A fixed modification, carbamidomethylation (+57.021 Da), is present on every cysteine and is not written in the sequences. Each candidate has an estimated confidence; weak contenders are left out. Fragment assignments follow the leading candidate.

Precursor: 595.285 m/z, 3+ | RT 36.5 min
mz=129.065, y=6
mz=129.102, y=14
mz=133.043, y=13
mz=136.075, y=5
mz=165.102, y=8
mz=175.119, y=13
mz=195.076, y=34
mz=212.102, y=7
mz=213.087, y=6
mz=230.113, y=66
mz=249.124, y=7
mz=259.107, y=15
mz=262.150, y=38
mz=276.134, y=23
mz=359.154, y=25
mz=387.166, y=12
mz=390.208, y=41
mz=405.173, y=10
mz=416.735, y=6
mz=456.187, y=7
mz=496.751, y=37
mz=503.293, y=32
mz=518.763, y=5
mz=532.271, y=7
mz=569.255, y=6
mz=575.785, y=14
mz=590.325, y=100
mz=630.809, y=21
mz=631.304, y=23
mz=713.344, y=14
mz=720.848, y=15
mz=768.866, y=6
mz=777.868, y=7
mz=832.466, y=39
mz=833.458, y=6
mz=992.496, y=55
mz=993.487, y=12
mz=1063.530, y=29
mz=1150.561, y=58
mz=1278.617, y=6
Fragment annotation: {"133.043": "C(cam) immonium", "175.119": "y1", "212.102": "b2-H2O", "213.087": "b2-NH3", "230.113": "b2", "262.150": "y2", "276.134": "FQ internal", "359.154": "b3", "390.208": "y3", "416.735": "y6(2+)", "496.751": "y7(2+)", "503.293": "y4", "532.271": "y8(2+)", "575.785": "y9(2+)", "590.325": "y5", "630.809": "y10-H2O(2+)", "631.304": "y10-NH3(2+)", "713.344": "y11(2+)", "768.866": "y12-H2O(2+)", "777.868": "y12(2+)", "832.466": "y6", "992.496": "y7", "1063.530": "y8", "1150.561": "y9", "1278.617": "y10"}
Interpretation: TQEFQSACK[+114.0429]SLQSR (high, 99%)
PTMs: a diglycine remnant of ubiquitin on K9
Theoretical neutral mass: 1782.8319 Da
Share of listed intensity explained: 81%
Bond coverage: 12 of 13
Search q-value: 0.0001
Residues the ladder does not order: T1-Q2

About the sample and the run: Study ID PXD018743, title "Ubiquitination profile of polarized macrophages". The origin of the sample is Mus musculus. Recorded for this sample: material: macrophages; treatment: lipopolysaccharide; extract: K-ε-GG ubiquitin remnant peptide enrichment. The proteins had been digested by trypsin. Instrument: Q Exactive; fragmentation: HCD.